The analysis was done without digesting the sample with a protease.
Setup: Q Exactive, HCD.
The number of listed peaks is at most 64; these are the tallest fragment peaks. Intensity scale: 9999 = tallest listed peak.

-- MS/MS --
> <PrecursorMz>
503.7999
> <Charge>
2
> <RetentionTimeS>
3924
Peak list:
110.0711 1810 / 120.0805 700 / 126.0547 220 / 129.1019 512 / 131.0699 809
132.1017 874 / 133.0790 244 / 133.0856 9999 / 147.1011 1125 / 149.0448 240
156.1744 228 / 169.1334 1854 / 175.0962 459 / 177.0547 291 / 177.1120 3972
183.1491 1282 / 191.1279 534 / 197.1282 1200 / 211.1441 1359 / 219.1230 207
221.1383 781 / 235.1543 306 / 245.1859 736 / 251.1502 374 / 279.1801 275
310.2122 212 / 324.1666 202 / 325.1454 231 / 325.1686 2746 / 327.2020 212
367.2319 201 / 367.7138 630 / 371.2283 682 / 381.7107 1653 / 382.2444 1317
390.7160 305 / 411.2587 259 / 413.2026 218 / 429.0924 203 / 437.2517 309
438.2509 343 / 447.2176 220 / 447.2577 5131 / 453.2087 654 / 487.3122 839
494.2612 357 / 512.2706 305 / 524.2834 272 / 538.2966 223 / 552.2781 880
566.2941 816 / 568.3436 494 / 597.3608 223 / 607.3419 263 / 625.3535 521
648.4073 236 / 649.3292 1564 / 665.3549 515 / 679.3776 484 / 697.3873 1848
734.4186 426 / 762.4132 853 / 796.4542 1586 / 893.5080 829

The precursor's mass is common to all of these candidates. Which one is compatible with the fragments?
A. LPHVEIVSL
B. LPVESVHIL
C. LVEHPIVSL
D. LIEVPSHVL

B (LPVESVHIL). Ion types: b and y; matched: 6 for A, 14 for B, 4 for C and 5 for D.

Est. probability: 99%
Identified fragments:
y(8)^2+ 447.26
y(6) 697.39
immonium H 110.07
b(7)^2+ 381.71
y(7) 796.45
internal PVESVH 649.33
b(2) 211.14
y(3) 382.24
a(2) 183.15
y(1) 132.10
b(7) 762.41
y(8) 893.51
y(2) 245.19
internal ESVH 453.21
b(6) 625.35
y(5) 568.34
y(6)-H2O 679.38
a(7) 734.42
b(8)^2+ 438.25
internal SVHI 437.25
internal PVESV 512.27
b(6)-H2O 607.34
a(6) 597.36
internal PVES 413.20
b(3) 310.21
internal SVH 324.17